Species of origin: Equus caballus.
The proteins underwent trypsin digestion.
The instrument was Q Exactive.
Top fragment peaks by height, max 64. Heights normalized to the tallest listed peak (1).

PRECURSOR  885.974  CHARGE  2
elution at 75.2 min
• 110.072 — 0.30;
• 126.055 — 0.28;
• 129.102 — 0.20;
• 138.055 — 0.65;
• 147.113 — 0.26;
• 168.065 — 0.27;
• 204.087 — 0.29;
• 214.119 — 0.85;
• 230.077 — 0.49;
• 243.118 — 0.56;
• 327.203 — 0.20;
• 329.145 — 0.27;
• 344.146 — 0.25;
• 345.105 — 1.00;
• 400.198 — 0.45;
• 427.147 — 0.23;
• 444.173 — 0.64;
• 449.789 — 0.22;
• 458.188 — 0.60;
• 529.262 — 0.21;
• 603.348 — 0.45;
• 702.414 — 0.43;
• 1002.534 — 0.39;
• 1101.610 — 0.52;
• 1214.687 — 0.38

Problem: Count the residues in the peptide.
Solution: Residues: 15.

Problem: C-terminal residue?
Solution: Lysine, written K.

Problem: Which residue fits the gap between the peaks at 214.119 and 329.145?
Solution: Observed difference: 115.026. Matching residue: aspartate (D). Residue mass: 115.027.

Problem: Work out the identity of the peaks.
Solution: 147.113: y1 +K | 603.348: y5 | 702.414: y6 +V | 1002.534: y8 +NW | 1101.610: y9 +V | 1214.687: y10 +I | 214.119: b2 +VN | 329.145: b3 +D | 444.173: b4 +D | 129.102: y1-H2O | 427.147: b4-NH3 | 230.077: ND internal | 327.203: IVN internal | 344.146: DDI internal | 345.105: NDD internal | 400.198: VNW internal | 458.188: NDDI internal

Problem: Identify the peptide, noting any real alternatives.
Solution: VNDDIIVNWVNQTLK, probability 0.99

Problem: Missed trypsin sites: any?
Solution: Missed sites: 0.